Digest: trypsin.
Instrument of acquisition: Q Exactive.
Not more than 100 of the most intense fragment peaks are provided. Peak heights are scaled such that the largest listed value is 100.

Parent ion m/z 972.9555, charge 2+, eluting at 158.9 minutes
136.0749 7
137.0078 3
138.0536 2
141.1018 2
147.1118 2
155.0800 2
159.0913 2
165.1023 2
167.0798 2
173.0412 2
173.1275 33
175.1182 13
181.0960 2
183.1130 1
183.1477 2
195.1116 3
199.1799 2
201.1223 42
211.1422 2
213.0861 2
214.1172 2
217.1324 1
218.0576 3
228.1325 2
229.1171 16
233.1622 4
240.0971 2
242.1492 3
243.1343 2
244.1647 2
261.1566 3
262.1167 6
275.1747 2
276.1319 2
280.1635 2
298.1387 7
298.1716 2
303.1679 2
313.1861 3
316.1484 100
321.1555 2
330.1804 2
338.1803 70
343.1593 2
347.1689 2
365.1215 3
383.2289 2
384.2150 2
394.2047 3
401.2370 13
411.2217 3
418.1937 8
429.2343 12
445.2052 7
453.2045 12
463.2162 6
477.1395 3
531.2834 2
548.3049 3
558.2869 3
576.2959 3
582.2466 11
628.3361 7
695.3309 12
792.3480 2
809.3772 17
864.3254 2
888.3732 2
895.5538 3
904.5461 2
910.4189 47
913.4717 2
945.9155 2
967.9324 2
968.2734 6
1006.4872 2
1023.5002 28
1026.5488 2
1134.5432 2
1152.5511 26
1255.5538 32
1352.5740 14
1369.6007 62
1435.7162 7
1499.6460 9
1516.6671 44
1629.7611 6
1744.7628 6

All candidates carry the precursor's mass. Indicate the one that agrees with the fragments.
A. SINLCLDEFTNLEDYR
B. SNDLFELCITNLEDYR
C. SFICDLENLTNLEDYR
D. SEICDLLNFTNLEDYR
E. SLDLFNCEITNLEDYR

Answer: E, SLDLFNCEITNLEDYR. Matched b and y ions by option: 9 for A, 8 for B, 8 for C, 7 for D and 18 for E.

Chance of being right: 99%
Marked peaks: b(3) 316.1484; y(2) 338.1803; y(11) 1369.6007; y(7) 910.4189; y(12) 1516.6671; b(2) 201.1223; a(2) 173.1275; y(10) 1255.5538; y(8) 1023.5002; y(9) 1152.5511; y(6) 809.3772; int LD 229.1171; y(11)-NH3 1352.5740; a(4) 401.2370; y(1) 175.1182; b(4) 429.2343; y(5) 695.3309; y(3) 453.2045; y(4) 582.2466; y(12)-NH3 1499.6460; b(3)-H2O 298.1387; imm(Y) 136.0749; y(13) 1629.7611; y(14) 1744.7628; int FN 262.1167; int LF-CO 233.1622; a(5) 548.3049; b(4)-H2O 411.2217; b(5) 576.2959; b(5)-H2O 558.2869; int NC 218.0576; int LF 261.1566; y(8)-NH3 1006.4872; y(6)-NH3 792.3480; y(9)-H2O 1134.5432; int NL 228.1325; int EI 243.1343; y(2)-NH3 321.1555; b(2)-H2O 183.1130